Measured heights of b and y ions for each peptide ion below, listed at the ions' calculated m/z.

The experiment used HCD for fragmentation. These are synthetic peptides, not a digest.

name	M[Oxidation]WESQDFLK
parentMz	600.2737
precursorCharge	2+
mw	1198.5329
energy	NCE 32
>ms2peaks
147.113/36 y1,
260.197/20 y2,
334.122/32 b2,
407.265/25 y3,
463.165/24 b3,
522.292/19 y4,
550.197/2 b4,
650.351/12 y5,
737.383/88 y6,
793.282/7 b6,
866.425/100 y7,
940.351/2 b7,
1052.505/28 y8
$$$$

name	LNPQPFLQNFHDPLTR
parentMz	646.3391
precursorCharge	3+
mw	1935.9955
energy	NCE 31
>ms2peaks
175.119/7 y1,
228.134/14 b2,
276.167/1 y2,
325.187/2 b3,
443.233/2 y7^2+,
486.303/40 y4,
500.254/2 y8^2+,
564.283/4 y9^2+,
601.330/6 y5,
620.825/10 y10^2+,
694.359/7 y11^2+,
738.389/18 y6,
742.886/100 y12^2+,
806.915/1 y13^2+,
855.442/13 y14^2+,
885.458/4 y7,
1127.559/5 y9,
1240.643/3 y10,
1484.765/7 y12
$$$$

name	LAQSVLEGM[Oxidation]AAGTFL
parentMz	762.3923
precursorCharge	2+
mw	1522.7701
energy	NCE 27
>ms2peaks
132.102/17 y1,
185.128/8 b2,
279.170/100 y2,
313.187/24 b3,
380.218/6 y3,
400.219/10 b4,
437.239/7 y4,
499.287/21 b5,
508.277/6 y5,
579.314/11 y6,
612.372/14 b6,
741.414/19 b7,
783.371/14 y8,
798.436/8 b8,
912.413/4 y9,
945.471/15 b9,
1016.508/20 b10,
1025.497/12 y10,
1087.545/18 b11,
1144.567/9 b12,
1245.614/15 b13
$$$$

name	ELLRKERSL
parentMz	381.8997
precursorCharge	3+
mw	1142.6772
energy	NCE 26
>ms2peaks
316.690/3 y5^2+,
375.235/8 y3,
394.741/84 y6^2+,
451.283/100 y7^2+,
504.278/13 y4,
506.799/39 b8^2+,
507.825/24 y8^2+,
632.373/5 y5
$$$$

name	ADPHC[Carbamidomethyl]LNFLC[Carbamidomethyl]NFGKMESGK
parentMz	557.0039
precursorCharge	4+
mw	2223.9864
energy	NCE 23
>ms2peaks
187.071/21 b2,
291.166/3 y3,
347.652/2 b6^2+,
386.507/2 y10^3+,
404.674/9 b7^2+,
424.202/5 y11^3+,
442.221/2 y8^2+,
473.225/6 y12^3+,
478.208/8 b8^2+,
499.242/6 y9^2+,
511.239/2 y13^3+,
534.750/2 b9^2+,
579.258/54 y10^2+,
602.277/2 y15^3+,
635.800/34 y11^2+,
647.964/7 y16^3+,
680.315/100 y17^3+,
694.298/2 b6,
709.334/30 y12^2+,
718.657/5 y18^3+,
736.366/3 y7,
766.355/8 y13^2+,
808.341/5 b7,
902.913/4 y15^2+,
955.409/5 b8
$$$$

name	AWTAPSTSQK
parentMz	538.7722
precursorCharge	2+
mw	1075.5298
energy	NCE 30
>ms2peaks
147.113/5 y1,
258.124/50 b2,
275.171/3 y2,
324.172/17 y6^2+,
359.171/13 b3,
359.690/2 y7^2+,
362.203/6 y3,
430.208/2 b4,
463.251/5 y4,
550.283/5 y5,
647.336/100 y6,
718.373/35 y7,
819.421/94 y8
$$$$

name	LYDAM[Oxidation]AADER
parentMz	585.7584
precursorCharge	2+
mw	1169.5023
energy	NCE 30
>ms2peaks
175.119/5 y1,
277.155/25 b2,
304.162/36 y2,
390.171/5 y7^2+,
392.182/20 b3,
419.188/10 y3,
463.219/6 b4,
490.226/15 y4,
529.216/9 y9^2+,
561.263/32 y5,
610.254/3 b5,
708.298/23 y6,
779.335/35 y7,
894.362/100 y8,
1057.426/19 y9
$$$$

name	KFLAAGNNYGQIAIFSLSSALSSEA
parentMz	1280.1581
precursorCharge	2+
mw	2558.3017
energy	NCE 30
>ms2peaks
219.098/18 y2,
276.171/9 b2,
306.130/29 y3,
389.255/26 b3,
393.162/39 y4,
460.292/34 b4,
506.246/67 y5,
531.329/57 b5,
577.283/25 y6,
588.350/16 b6,
639.336/41 b12^2+,
664.315/30 y7,
674.854/100 b13^2+,
702.393/23 b7,
731.396/83 b14^2+,
751.347/41 y8,
804.930/48 b15^2+,
816.436/31 b8,
848.446/61 b16^2+,
864.431/15 y9,
904.988/15 b17^2+,
948.504/47 b18^2+,
951.463/29 y10,
979.500/62 b9,
1036.521/30 b10,
1098.531/37 y11,
1164.580/62 b11,
1277.664/90 b12,
1348.701/81 b13,
1461.785/63 b14
$$$$

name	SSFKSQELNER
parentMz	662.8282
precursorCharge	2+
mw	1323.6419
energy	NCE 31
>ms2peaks
175.071/4 b2,
175.119/16 y1,
304.162/2 y2,
418.204/6 y3,
450.235/4 b4,
502.262/30 y8^2+,
531.289/12 y4,
537.267/6 b5,
575.796/27 y9^2+,
619.312/14 y10^2+,
660.331/13 y5,
665.325/3 b6,
788.390/21 y6,
794.368/2 b7,
875.422/100 y7,
1003.517/20 y8,
1150.585/6 y9
$$$$

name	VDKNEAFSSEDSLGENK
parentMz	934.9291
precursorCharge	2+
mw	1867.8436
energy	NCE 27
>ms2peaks
147.113/10 y1,
215.103/5 b2,
261.156/49 y2,
343.198/21 b3,
390.198/8 y3,
447.220/60 y4,
457.241/39 b4,
560.304/16 y5,
586.283/46 b5,
647.336/53 y6,
657.320/48 b6,
762.363/24 y7,
804.389/47 b7,
827.881/85 y15^2+,
885.395/31 y16^2+,
891.405/44 y8,
978.437/47 y9,
1065.469/100 y10,
1107.495/7 b10,
1212.538/89 y11,
1222.522/17 b11,
1283.575/71 y12,
1309.554/6 b12,
1412.618/35 y13,
1422.638/9 b13,
1479.660/2 b14,
1526.661/43 y14,
1608.702/13 b15
$$$$

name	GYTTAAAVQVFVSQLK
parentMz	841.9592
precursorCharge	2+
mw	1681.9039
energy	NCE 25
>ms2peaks
147.113/9 y1,
221.092/16 b2,
260.197/11 y2,
322.140/16 b3,
388.255/12 y3,
423.187/3 b4,
475.287/61 y4,
494.225/20 b5,
565.262/24 b6,
574.356/22 y5,
630.869/1 y12^2+,
636.299/30 b7,
681.393/3 y13^2+,
721.424/49 y6,
731.917/2 y14^2+,
735.367/20 b8,
820.493/38 y7,
863.426/5 b9,
948.551/87 y8,
962.494/10 b10,
1047.620/90 y9,
1109.563/5 b11,
1118.657/95 y10,
1189.694/100 y11,
1208.631/5 b12,
1260.731/35 y12,
1295.663/2 b13,
1361.779/17 y13,
1462.826/3 y14,
1536.806/2 b15
$$$$

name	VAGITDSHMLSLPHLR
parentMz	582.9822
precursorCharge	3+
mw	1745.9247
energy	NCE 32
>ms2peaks
171.113/60 b2,
175.119/42 y1,
228.134/31 b3,
261.661/8 y4^2+,
288.203/14 y2,
522.315/100 y4,
552.311/12 y9^2+,
595.827/16 y10^2+,
635.399/18 y5,
653.340/11 y11^2+,
703.864/52 y12^2+,
722.431/36 y6,
760.406/38 y13^2+,
788.917/84 y14^2+,
824.435/72 y15^2+,
835.515/41 y7,
966.555/35 y8,
1103.614/14 y9
$$$$

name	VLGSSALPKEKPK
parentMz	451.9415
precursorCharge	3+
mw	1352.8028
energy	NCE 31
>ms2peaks
147.113/5 y1,
213.160/16 b2,
244.166/26 y2,
363.729/10 y6^2+,
372.261/8 y3,
420.271/6 y7^2+,
455.790/3 y8^2+,
499.306/12 y9^2+,
501.303/8 y4,
542.822/12 y10^2+,
571.332/90 y11^2+,
627.874/32 y12^2+,
628.366/18 b7,
629.398/4 y5,
726.451/100 y6,
839.535/14 y7,
910.572/6 y8,
997.604/5 y9,
1084.636/2 y10,
1141.658/2 y11
$$$$

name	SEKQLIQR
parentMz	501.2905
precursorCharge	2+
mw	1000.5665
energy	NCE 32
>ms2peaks
175.119/17 y1,
217.082/14 b2,
303.178/13 y2,
345.177/6 b3,
393.253/47 y6^2+,
416.262/31 y3,
457.775/6 y7^2+,
473.235/12 b4,
529.346/68 y4,
586.320/4 b5,
657.404/100 y5,
785.499/48 y6
$$$$